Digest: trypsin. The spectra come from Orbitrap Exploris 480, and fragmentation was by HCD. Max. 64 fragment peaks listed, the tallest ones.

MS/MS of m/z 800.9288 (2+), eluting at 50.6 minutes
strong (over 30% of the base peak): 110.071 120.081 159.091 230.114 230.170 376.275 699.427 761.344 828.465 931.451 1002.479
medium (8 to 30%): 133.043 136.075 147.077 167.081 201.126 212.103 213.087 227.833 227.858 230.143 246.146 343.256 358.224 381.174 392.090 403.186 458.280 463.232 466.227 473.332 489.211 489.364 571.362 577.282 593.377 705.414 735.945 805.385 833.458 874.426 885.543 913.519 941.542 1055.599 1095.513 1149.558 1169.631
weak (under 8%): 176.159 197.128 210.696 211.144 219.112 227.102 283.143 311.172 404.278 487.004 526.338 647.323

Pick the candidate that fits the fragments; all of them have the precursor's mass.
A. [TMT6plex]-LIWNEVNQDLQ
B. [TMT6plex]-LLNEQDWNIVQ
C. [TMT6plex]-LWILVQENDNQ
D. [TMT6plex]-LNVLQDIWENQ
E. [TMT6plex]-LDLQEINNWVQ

E, sequence [TMT6plex]-LDLQEINNWVQ. Compare the matched b and y ions: 2 for A, 4 for B, 2 for C, 2 for D and 10 for E.

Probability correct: 99%
Peak assignments: 147.08: y(1), 246.15: y(2), 343.26: b(1), 458.28: b(2), 571.36: b(3), 699.43: b(4), 828.47: b(5), 941.54: b(6), 1055.60: b(7), 1169.63: b(8), 159.09: W immonium, 230.17: tag ion